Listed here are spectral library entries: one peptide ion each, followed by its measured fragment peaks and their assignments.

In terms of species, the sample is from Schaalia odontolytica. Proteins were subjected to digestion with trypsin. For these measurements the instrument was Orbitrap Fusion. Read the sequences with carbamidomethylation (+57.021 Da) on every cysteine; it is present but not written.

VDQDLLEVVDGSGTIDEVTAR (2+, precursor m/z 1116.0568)
244.093; 51 internal DQ
342.202; 55 internal DLL
347.204; 67 y(3)+
359.117; 99 internal DQD
458.187; 95 b(4)+
472.200; 108 internal DQDL
543.271; 76
571.271; 146 b(5)+
575.317; 147 y(5)+
582.320; 57
585.285; 113
610.352; 48
684.351; 138 b(6)+
690.341; 133 y(6)+
700.316; 56
714.325; 103
796.373; 46 b(7)-NH3+
813.397; 244 b(7)+
821.402; 63
847.463; 56
848.476; 88
849.445; 481
849.913; 65
912.466; 179 b(8)+
961.492; 266 y(9)+
982.973; 60
1048.530; 116 y(10)+
1068.622; 62
1105.547; 658 y(11)+
1164.638; 198
1220.575; 779 y(12)+
1319.638; 1000 y(13)+
1418.707; 367 y(14)+
1420.729; 47
1433.645; 50
1547.757; 415 y(15)+
1549.750; 63
1660.865; 83
1661.844; 63
1680.859; 62
Estimated probability: 99%

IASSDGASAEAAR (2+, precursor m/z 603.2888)
132.102; 160
136.076; 124
157.133; 205 a(2)+
159.091; 206
173.128; 108
185.128; 256 b(2)+
187.071; 72
187.107; 63
201.123; 218
229.100; 61
229.118; 111
258.160; 80
274.102; 130
286.154; 151
318.144; 97
381.249; 63
397.186; 198
415.197; 353 y(9)-H2O++
431.232; 396
473.271; 203
517.272; 64 y(5)+
536.282; 120
554.294; 73
586.355; 154
649.290; 126
675.343; 60 y(7)+
732.363; 466 y(8)+
732.365; 75
757.304; 60
762.371; 60
762.373; 106
797.451; 833
818.331; 87
847.389; 377 y(9)+
925.425; 77
934.421; 263 y(10)+
961.375; 261
1021.448; 70
1021.453; 1000 y(11)+
1092.490; 356 y(12)+
Estimated probability: 90%

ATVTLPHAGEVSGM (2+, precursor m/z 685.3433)
120.081; 90
173.092; 96 b(2)+
201.124; 76 internal TV
207.079; 132 y(2)+
228.134; 141
254.149; 141 b(3)-H2O+
274.186; 99
294.112; 86 y(3)+
355.198; 112 b(4)-H2O+
373.209; 68 b(4)+
419.241; 71 internal LPHA
492.218; 100 internal PHAGE
551.784; 73
591.287; 200 internal PHAGEV
678.321; 99
706.353; 72
748.368; 99
756.358; 205
771.397; 113
784.430; 774
787.326; 104 y(8)+
805.420; 130
845.361; 145
866.381; 81 y(9)-H2O+
884.390; 1000 y(9)+
892.452; 76
912.485; 149
918.460; 67
958.456; 78
970.509; 104
977.504; 146 b(10)+
997.485; 161 y(10)+
1027.516; 329
1048.558; 80
1076.581; 257 b(11)+
1087.493; 105
1098.525; 614 y(11)+
1101.558; 157
1163.596; 78 b(12)+
1197.584; 219 y(12)+
Estimated probability: 99%